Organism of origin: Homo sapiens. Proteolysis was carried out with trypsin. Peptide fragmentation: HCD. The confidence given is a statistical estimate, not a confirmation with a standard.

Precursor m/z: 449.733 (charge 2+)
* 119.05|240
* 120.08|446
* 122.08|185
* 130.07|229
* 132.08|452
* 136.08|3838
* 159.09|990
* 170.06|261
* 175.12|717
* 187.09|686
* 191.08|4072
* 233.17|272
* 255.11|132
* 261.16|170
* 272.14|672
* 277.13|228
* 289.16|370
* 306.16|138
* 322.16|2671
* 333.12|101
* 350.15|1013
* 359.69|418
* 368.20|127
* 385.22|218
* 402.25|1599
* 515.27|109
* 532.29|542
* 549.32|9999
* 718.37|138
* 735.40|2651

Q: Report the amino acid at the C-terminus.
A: Arginine (R)

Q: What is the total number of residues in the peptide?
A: 6 residues in total.

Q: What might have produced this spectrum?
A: {"YWFLNR": 0.99}

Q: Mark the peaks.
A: y1 175.12, y2 289.16, y3 402.25, y4 549.32, y5 735.40, y5++ 368.20, b2 350.15, y2-NH3 272.14, y3-NH3 385.22, y4-NH3 532.29, y5-NH3 718.37, y5-NH3++ 359.69, a2 322.16, int(FL-CO) 233.17, int(FL) 261.16, imm. F 120.08, imm. Y 136.08, imm. W 159.09

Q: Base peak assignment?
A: mz=549.32; ion=y4; description=the last 4 residues (FLNR), charge 1+

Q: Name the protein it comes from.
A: Nucleosome-remodeling factor subunit BPTF (BPTF, Q12830), residues 470 to 475.

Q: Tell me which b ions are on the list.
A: b2.